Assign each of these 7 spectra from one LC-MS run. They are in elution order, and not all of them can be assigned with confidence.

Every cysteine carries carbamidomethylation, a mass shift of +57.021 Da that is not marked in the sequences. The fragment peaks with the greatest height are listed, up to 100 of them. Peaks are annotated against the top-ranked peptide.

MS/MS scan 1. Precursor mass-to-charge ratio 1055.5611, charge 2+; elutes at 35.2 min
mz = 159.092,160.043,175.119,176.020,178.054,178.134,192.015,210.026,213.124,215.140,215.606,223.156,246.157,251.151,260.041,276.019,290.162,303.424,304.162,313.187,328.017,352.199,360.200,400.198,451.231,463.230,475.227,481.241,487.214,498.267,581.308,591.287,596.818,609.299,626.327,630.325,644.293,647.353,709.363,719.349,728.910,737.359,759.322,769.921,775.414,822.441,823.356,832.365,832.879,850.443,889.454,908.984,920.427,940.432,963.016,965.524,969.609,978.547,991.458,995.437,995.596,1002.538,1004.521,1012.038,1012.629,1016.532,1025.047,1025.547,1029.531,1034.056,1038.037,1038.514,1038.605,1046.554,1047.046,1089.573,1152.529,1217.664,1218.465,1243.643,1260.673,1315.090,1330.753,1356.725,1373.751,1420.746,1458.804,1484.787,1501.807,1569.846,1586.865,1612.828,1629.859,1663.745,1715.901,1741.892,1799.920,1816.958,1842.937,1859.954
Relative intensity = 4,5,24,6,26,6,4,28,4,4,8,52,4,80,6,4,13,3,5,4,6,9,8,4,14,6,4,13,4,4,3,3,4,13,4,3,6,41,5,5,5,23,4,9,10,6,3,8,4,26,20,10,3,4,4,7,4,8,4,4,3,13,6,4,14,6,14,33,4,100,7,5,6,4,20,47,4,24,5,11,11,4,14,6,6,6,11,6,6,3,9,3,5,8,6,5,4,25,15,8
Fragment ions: 175.119 -> y1 | 304.162 -> y2 | 451.231 -> y3 | 647.353 -> y5 | 775.414 -> y6 | 889.454 -> y7 | 1002.538 -> y8 | 1089.573 -> y9 | 1260.673 -> y10 | 1373.751 -> y11 | 1501.807 -> y12 | 1629.859 -> y13 | 1859.954 -> y15 | 251.151 -> b2 | 352.199 -> b3 | 481.241 -> b4 | 609.299 -> b5 | 737.359 -> b6 | 850.443 -> b7 | 630.325 -> y5-NH3 | 1243.643 -> y10-NH3 | 1356.725 -> y11-NH3 | 1484.787 -> y12-NH3 | 1741.892 -> y14-NH3 | 1842.937 -> y15-NH3 | 463.230 -> b4-H2O | 591.287 -> b5-H2O | 719.349 -> b6-H2O | 1004.521 -> b8-NH3 | 223.156 -> a2 | 581.308 -> a5 | 709.363 -> a6 | 1046.554 -> precursor-H2O^2 | 1047.046 -> precursor-NH3^2 | 215.140 -> LT internal | 487.214 -> TEQQ internal
Peptide: HLTEQQIK[+43.0058]SLNQPVFER
Certainty: 90%
Monoisotopic mass: 2109.0967 Da | Explained intensity: 48% | Measured neutral mass: 2109.108 Da

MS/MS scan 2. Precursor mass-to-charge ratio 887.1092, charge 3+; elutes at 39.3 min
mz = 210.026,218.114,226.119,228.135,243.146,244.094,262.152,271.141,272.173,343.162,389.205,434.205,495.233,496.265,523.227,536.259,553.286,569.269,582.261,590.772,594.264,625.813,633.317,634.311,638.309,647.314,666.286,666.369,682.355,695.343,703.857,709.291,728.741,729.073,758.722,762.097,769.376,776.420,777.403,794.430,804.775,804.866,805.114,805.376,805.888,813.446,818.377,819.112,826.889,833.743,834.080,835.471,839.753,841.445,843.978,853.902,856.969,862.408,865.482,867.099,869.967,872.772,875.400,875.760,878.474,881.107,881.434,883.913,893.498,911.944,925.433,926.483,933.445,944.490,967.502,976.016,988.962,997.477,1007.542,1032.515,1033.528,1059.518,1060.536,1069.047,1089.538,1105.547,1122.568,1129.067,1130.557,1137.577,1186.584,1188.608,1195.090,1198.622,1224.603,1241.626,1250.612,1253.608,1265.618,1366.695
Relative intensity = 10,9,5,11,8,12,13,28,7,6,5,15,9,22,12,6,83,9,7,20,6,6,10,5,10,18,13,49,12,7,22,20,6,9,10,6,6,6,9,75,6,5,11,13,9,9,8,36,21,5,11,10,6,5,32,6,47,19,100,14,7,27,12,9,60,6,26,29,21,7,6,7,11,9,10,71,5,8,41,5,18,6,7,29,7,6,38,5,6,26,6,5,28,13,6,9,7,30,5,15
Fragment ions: 262.152 -> y2 | 496.265 -> y4 | 553.286 -> y5 | 666.369 -> y6 | 794.430 -> y7 | 893.498 -> y8 | 1007.542 -> y9 | 1122.568 -> y10 | 1253.608 -> y11 | 1366.695 -> y12 | 926.483 -> y16^2 | 976.016 -> y17^2 | 1033.528 -> y18^2 | 1069.047 -> y19^2 | 1137.577 -> y20^2 | 758.722 -> y20^3 | 1195.090 -> y21^2 | 839.753 -> y22^3 | 271.141 -> b2 | 523.227 -> b4 | 594.264 -> b5 | 709.291 -> b6 | 590.772 -> b10^2 | 647.314 -> b11^2 | 703.857 -> b12^2 | 769.376 -> b13^2 | 826.889 -> b14^2 | 883.913 -> b15^2 | 933.445 -> b16^2 | 997.477 -> b17^2 | 536.259 -> y5-NH3 | 776.420 -> y7-H2O | 777.403 -> y7-NH3 | 389.205 -> y7-NH3^2 | 1105.547 -> y10-NH3 | 967.502 -> y17-NH3^2 | 1060.536 -> y19-NH3^2 | 1129.067 -> y20-NH3^2 | 1186.584 -> y21-NH3^2 | 1250.612 -> y22-NH3^2 | 582.261 -> b10-NH3^2 | 638.309 -> b11-H2O^2 | 695.343 -> b12-NH3^2 | 818.377 -> b14-NH3^2 | 875.400 -> b15-NH3^2 | 988.962 -> b17-NH3^2 | 243.146 -> a2 | 495.233 -> a4 | 881.107 -> precursor-H2O^3 | 881.434 -> precursor-NH3^3 | 228.135 -> VQ internal | 244.094 -> QD internal
Peptide: [+43.0058]-VQDHADVRESILMDNVQIGPHSR
Certainty: 65%
Measured neutral mass: 2658.306 Da

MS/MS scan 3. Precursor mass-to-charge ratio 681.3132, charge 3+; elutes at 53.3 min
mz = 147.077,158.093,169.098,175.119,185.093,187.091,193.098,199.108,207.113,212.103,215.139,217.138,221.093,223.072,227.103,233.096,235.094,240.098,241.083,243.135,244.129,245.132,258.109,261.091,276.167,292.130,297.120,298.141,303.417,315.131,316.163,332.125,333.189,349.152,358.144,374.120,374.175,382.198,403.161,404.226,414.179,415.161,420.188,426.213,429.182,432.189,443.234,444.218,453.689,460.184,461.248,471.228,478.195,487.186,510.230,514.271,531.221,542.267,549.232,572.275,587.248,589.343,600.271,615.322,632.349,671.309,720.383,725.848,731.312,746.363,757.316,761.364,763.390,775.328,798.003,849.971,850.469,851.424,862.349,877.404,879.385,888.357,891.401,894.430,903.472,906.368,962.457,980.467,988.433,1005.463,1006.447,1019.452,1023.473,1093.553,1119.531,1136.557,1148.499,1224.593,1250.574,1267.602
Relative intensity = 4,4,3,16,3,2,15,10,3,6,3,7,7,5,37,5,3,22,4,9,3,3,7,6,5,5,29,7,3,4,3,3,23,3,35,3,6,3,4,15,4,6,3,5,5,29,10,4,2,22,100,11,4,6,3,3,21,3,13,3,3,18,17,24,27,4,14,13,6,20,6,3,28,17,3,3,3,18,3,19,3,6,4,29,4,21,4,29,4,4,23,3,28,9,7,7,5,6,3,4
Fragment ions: 175.119 -> y1 | 276.167 -> y2 | 333.189 -> y3 | 404.226 -> y4 | 461.248 -> y5 | 632.349 -> y6 | 763.390 -> y7 | 382.198 -> y7^2 | 894.430 -> y8 | 1023.473 -> y9 | 1136.557 -> y10 | 1267.602 -> y11 | 258.109 -> b2 | 315.131 -> b3 | 478.195 -> b4 | 549.232 -> b5 | 775.328 -> b7 | 906.368 -> b8 | 1019.452 -> b9 | 1148.499 -> b10 | 158.093 -> y1-NH3 | 316.163 -> y3-NH3 | 443.234 -> y5-H2O | 444.218 -> y5-NH3 | 615.322 -> y6-NH3 | 746.363 -> y7-NH3 | 877.404 -> y8-NH3 | 1005.463 -> y9-H2O | 1006.447 -> y9-NH3 | 1119.531 -> y10-NH3 | 1250.574 -> y11-NH3 | 240.098 -> b2-H2O | 241.083 -> b2-NH3 | 297.120 -> b3-H2O | 460.184 -> b4-H2O | 531.221 -> b5-H2O | 757.316 -> b7-H2O | 888.357 -> b8-H2O | 169.098 -> AP internal | 193.098 -> GY-CO internal | 199.108 -> PE-CO internal | 215.139 -> IE-CO internal | 217.138 -> MI-CO internal | 221.093 -> GY internal | 227.103 -> PE internal | 233.096 -> EM-CO internal | 243.135 -> IE internal | 245.132 -> MI internal | 261.091 -> EM internal | 292.130 -> GYA internal | 298.141 -> APE internal | 349.152 -> QGY internal | 358.144 -> PEM internal | 374.175 -> EMI internal | 420.188 -> QGYA internal | 429.182 -> APEM internal | 471.228 -> PEMI internal | 600.271 -> PEMIE internal | 731.312 -> PEMIEM internal
Peptide: EQGYAPEMIEMMK[+43.0058]GAGTR
Certainty: 90%
Monoisotopic mass: 2040.9067 Da | Explained intensity: 76% | Measured neutral mass: 2040.918 Da

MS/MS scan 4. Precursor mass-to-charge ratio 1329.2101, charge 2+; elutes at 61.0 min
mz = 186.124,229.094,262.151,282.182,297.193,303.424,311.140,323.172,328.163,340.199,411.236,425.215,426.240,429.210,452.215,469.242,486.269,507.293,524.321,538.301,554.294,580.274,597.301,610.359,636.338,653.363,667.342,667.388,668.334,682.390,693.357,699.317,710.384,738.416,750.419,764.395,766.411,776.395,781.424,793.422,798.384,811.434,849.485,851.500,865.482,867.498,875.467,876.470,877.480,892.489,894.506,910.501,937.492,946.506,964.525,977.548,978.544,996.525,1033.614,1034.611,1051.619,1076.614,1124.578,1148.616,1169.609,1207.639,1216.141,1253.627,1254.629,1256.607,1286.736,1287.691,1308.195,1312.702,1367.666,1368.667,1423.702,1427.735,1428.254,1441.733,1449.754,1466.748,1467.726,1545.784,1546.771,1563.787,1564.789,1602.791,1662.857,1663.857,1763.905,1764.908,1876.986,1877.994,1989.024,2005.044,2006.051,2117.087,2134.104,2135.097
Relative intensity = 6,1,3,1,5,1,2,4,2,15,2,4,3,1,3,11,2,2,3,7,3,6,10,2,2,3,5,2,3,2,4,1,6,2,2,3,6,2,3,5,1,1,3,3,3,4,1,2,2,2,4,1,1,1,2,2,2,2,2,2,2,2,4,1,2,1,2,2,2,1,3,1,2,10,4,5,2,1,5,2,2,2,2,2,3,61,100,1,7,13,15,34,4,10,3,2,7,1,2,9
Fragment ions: 262.151 -> y2 | 425.215 -> y3 | 538.301 -> y4 | 667.342 -> y5 | 766.411 -> y6 | 865.482 -> y7 | 996.525 -> y8 | 1124.578 -> y9 | 1253.627 -> y10 | 1367.666 -> y11 | 1466.748 -> y12 | 1563.787 -> y13 | 1662.857 -> y14 | 1763.905 -> y15 | 1876.986 -> y16 | 2005.044 -> y17 | 2134.104 -> y18 | 282.182 -> b3 | 524.321 -> b5 | 653.363 -> b6 | 781.424 -> b7 | 894.506 -> b8 | 946.506 -> b17^2 | 1545.784 -> y13-H2O | 1546.771 -> y13-NH3 | 507.293 -> b5-NH3 | 636.338 -> b6-NH3 | 764.395 -> b7-NH3 | 877.480 -> b8-NH3 | 977.548 -> b9-H2O | 1076.614 -> b10-H2O | 937.492 -> b17-H2O^2 | 340.199 -> PAK[+43.0058] internal | 429.210 -> K[+43.0058]EQ internal | 469.242 -> PAK[+43.0058]E internal | 597.301 -> PAK[+43.0058]EQ internal | 699.317 -> PVNEQM internal | 710.384 -> PAK[+43.0058]EQI internal | 978.544 -> b9-H2O 13C | 1254.629 -> y10 13C | 1368.667 -> y11 13C | 1564.789 -> y13 13C | 1663.857 -> y14 13C
Peptide: ALPAK[+43.0058]EQITVPVNEQMVVELYSR
Certainty: 85%
Monoisotopic mass: 2656.3894 Da | Explained intensity: 63% | Measured neutral mass: 2656.406 Da

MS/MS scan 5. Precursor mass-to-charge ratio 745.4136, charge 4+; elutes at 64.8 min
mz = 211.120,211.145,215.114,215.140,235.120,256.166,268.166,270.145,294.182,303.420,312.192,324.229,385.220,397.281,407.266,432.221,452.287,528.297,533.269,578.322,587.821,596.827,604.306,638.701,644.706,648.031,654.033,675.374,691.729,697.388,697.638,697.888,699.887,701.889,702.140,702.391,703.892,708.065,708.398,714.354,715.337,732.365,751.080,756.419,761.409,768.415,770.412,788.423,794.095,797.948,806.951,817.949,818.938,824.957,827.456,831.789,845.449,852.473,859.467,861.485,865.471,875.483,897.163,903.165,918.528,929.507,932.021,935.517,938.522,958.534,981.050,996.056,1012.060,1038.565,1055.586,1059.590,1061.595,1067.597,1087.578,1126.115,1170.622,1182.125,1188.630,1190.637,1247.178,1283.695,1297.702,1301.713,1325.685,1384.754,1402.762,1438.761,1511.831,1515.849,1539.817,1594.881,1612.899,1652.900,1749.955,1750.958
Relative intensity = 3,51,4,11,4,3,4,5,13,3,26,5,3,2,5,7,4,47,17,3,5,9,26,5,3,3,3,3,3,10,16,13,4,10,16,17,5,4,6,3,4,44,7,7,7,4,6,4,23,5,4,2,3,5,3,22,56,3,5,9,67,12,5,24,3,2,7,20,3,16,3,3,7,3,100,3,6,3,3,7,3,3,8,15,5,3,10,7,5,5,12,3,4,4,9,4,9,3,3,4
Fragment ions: 432.221 -> y4 | 533.269 -> y5 | 604.306 -> y6 | 732.365 -> y7 | 845.449 -> y8 | 958.534 -> y9 | 1055.586 -> y10 | 528.297 -> y10^2 | 596.827 -> y11^2 | 703.892 -> y13^2 | 768.415 -> y14^2 | 824.957 -> y15^2 | 938.522 -> y17^2 | 1012.060 -> y18^2 | 1061.595 -> y19^2 | 708.065 -> y19^3 | 1126.115 -> y20^2 | 751.080 -> y20^3 | 1190.637 -> y21^2 | 794.095 -> y21^3 | 1247.178 -> y22^2 | 831.789 -> y22^3 | 1297.702 -> y23^2 | 865.471 -> y23^3 | 903.165 -> y24^3 | 1402.762 -> y25^2 | 935.517 -> y25^3 | 701.889 -> y25^4 | 270.145 -> b3 | 1301.713 -> b24^2 | 714.354 -> y7-H2O | 715.337 -> y7-NH3 | 1038.565 -> y10-NH3 | 587.821 -> y11-H2O^2 | 1182.125 -> y21-NH3^2 | 708.398 -> b7-H2O | 211.145 -> PL internal | 215.140 -> LT internal | 235.120 -> HP internal | 294.182 -> PLT-H2O internal | 312.192 -> PLT internal | 324.229 -> PLL internal | 452.287 -> PLLQ internal | 702.140 -> y25^4 13C | 702.391 -> y25^4 13C2
Peptide: TAPLTIEEVFARIELTHPLLQATGAER as its M+2 isotope
Certainty: 99%
Monoisotopic mass: 2975.6080 Da | Explained intensity: 75% | Measured neutral mass: 2977.625 Da (M+2 peak)

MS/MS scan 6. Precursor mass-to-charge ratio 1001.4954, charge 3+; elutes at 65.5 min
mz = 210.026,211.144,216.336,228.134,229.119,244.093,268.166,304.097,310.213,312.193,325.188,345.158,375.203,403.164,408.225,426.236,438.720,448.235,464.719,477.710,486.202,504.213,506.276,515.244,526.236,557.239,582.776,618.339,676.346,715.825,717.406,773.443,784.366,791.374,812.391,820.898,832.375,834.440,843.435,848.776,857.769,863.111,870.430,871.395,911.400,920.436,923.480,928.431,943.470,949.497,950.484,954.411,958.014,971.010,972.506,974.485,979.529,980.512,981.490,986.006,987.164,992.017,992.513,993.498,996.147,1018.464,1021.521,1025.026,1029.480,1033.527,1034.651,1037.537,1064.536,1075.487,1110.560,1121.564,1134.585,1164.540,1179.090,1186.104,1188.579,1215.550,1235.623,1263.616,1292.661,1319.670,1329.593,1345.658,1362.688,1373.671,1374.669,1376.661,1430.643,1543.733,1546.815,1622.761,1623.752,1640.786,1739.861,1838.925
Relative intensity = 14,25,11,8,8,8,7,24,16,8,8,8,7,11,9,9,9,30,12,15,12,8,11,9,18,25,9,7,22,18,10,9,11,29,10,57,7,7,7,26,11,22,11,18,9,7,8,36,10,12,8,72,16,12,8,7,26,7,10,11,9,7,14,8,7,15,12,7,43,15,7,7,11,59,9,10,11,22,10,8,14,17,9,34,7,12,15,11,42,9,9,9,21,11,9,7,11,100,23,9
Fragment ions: 448.235 -> y4 | 676.346 -> y6 | 791.374 -> y7 | 928.431 -> y8 | 464.719 -> y8^2 | 1029.480 -> y9 | 515.244 -> y9^2 | 1215.550 -> y10 | 1329.593 -> y11 | 1430.643 -> y12 | 715.825 -> y12^2 | 1543.733 -> y13 | 1640.786 -> y14 | 820.898 -> y14^2 | 1739.861 -> y15 | 870.430 -> y15^2 | 1838.925 -> y16 | 1025.026 -> y18^2 | 1110.560 -> y20^2 | 1179.090 -> y21^2 | 304.097 -> b2 | 403.164 -> b3 | 504.213 -> b4 | 954.411 -> b9 | 477.710 -> b9^2 | 526.236 -> b10^2 | 1164.540 -> b11 | 582.776 -> b11^2 | 1263.616 -> b12 | 1362.688 -> b13 | 911.400 -> y8-NH3 | 1622.761 -> y14-H2O | 1623.752 -> y14-NH3 | 812.391 -> y14-NH3^2 | 486.202 -> b4-H2O | 557.239 -> b5-H2O | 1345.658 -> b13-NH3 | 1235.623 -> a12 | 211.144 -> PI internal | 229.119 -> EV internal | 310.213 -> PIV internal | 312.193 -> PLT internal | 325.188 -> NPI internal | 426.236 -> PLTN internal
Peptide: [+43.0058]-MEVTAAHGNPIVVPLTNWTHDLDAMAR
Certainty: 85%
Monoisotopic mass: 3001.4538 Da | Explained intensity: 59% | Measured neutral mass: 3001.464 Da

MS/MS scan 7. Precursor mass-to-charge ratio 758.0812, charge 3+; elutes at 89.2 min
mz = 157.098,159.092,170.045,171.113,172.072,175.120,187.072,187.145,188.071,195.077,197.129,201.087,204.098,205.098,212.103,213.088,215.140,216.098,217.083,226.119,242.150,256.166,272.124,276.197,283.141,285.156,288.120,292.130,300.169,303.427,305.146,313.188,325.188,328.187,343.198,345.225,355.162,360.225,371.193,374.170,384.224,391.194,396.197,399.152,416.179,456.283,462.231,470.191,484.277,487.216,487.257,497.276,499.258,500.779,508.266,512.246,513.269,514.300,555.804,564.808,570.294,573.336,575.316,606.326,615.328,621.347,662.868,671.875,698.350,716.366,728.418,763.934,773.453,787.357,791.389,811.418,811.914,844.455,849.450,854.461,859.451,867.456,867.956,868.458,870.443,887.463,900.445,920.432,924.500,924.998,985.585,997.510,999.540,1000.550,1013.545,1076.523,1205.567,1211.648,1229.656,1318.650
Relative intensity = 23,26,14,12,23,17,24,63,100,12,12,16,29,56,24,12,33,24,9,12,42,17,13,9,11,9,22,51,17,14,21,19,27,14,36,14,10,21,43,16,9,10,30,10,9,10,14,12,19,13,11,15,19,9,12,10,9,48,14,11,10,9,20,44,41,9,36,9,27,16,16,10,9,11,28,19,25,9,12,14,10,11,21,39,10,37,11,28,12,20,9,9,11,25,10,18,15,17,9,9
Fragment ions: 204.098 -> y2 | 305.146 -> y3 | 215.140 -> b2 | 343.198 -> b3 | 514.300 -> b4 | 887.463 -> b7 | 1000.550 -> b8 | 500.779 -> b8^2 | 564.808 -> b9^2 | 1229.656 -> b10 | 615.328 -> b10^2 | 671.875 -> b11^2 | 728.418 -> b12^2 | 763.934 -> b13^2 | 187.072 -> y2-NH3 | 288.120 -> y3-NH3 | 416.179 -> y4-H2O | 487.216 -> y5-H2O | 197.129 -> b2-H2O | 325.188 -> b3-H2O | 497.276 -> b4-NH3 | 870.443 -> b7-NH3 | 555.804 -> b9-H2O^2 | 1211.648 -> b10-H2O | 606.326 -> b10-H2O^2 | 662.868 -> b11-H2O^2 | 187.145 -> a2 | 242.150 -> AAV internal | 256.166 -> LAA internal | 272.124 -> AAE internal | 313.188 -> AAVA internal | 371.193 -> ELQ internal | 374.170 -> PFE internal | 456.283 -> LQTL internal | 487.257 -> PFEL internal | 716.366 -> PFELQT internal
Peptide: TIQK[+43.0058]PFELQTLLAAVAAETNA
Certainty: 90%
Monoisotopic mass: 2271.2111 Da | Explained intensity: 42% | Measured neutral mass: 2271.222 Da

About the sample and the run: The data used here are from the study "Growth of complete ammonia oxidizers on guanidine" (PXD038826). Biological source: Candidatus Nitrospira inopinata. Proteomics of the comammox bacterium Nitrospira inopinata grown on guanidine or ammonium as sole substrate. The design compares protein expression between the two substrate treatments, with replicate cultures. Cells lysed in urea/thiourea, reduced with DTT, alkylated with iodoacetamide, trypsin digested, desalted on C18 ZipTips; nanoLC-MS on Q Exactive HF, Orbitrap MS 350-1550 m/z at 120,000 resolution. Digestion enzyme: trypsin. MS instrument: Q Exactive HF | fragmentation: HCD.